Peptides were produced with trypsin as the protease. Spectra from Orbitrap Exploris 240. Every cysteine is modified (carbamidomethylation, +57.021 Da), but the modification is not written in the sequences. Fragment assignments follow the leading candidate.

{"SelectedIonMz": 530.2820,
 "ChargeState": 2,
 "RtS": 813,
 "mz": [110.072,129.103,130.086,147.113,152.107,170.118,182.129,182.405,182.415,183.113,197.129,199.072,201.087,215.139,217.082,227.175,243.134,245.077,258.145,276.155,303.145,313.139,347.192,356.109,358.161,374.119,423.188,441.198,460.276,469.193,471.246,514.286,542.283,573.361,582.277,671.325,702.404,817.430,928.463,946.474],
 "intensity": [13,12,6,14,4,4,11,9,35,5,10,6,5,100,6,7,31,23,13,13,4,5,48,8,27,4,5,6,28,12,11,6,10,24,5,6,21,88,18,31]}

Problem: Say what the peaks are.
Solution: 147.113 = y1 | 276.155 = y2 | 347.192 = y3 | 460.276 = y4 | 573.361 = y5 | 702.404 = y6 | 817.430 = y7 | 946.474 = y8 | 243.134 = b2 | 358.161 = b3 | 129.103 = y1-H2O | 130.086 = y1-NH3 | 258.145 = y2-H2O | 928.463 = y8-H2O | 469.193 = b4-H2O | 582.277 = b5-H2O | 215.139 = a2 | 201.087 = internal AE | 217.082 = internal ED-CO | 227.175 = internal LL | 245.077 = internal ED | 356.109 = internal EDE-H2O | 374.119 = internal EDE | 471.246 = internal DELL

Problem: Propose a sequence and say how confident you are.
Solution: LEDELLAEK
Confidence: 99%

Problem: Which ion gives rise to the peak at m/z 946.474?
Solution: What appears at m/z 946.474 is y8, namely the last 8 residues (EDELLAEK), charge 1+.

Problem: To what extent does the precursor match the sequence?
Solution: With a calculated m/z of 530.2821, the error comes to -0.1 ppm.

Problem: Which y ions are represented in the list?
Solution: y1, y2, y3, y4, y5, y6, y7 and y8.